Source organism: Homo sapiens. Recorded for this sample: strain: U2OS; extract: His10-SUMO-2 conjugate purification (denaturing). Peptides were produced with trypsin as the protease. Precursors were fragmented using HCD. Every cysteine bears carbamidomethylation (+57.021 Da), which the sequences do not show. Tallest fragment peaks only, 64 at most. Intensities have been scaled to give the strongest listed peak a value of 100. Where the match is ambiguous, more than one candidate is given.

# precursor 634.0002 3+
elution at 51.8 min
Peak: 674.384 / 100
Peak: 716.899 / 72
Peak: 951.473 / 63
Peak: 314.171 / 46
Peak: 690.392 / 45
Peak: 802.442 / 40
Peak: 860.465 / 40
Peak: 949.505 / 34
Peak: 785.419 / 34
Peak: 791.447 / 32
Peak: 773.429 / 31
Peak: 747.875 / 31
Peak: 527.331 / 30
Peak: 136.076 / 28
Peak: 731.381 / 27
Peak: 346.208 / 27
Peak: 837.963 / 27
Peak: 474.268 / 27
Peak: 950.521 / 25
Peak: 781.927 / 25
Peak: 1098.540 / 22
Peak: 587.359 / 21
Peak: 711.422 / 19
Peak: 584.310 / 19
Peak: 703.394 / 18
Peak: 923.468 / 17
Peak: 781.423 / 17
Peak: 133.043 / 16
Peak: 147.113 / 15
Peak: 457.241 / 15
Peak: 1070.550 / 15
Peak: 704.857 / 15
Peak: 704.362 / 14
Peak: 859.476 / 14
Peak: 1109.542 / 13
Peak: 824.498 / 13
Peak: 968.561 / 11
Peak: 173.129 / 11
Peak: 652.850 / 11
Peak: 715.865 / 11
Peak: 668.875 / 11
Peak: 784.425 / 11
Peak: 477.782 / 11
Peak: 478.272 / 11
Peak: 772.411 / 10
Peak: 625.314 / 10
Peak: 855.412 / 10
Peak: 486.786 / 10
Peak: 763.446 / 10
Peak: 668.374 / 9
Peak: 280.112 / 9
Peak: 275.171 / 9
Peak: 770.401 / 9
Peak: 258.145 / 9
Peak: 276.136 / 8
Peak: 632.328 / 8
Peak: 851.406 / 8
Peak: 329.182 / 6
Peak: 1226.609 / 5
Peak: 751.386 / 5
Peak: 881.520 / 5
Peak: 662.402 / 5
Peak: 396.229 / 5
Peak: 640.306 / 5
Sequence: TGRVLYTCFQSIQAQK
How sure: firm, 99%
Other possibilities: none
Molecular formula: C83H134N24O25S | Bond coverage: 11 of 15 | Protein match: Lys-63-specific deubiquitinase BRCC36 (BRCC3, P46736) | Neutral mass: 1898.979 Da | Residues the ladder does not order: T1-L5
Annotation:
y6 674.384
b8 951.473
b6 690.392
y7 802.442
y8 949.505
y7-NH3 785.419
b7 791.447
b7-H2O 773.429
b5 527.331
imm(Y) 136.076
y3 346.208
y4 474.268
b9 1098.540
y5 587.359
imm(C(cam)) 133.043
y1 147.113
y4-NH3 457.241
a9 1070.550
b12-H2O 2+ 704.857
y9 1109.542
y7-H2O 784.425
a7 763.446
y2 275.171
y2-NH3 258.145
FQ internal 276.136
y3-NH3 329.182
b10 1226.609
a6 662.402
b7 2+ 396.229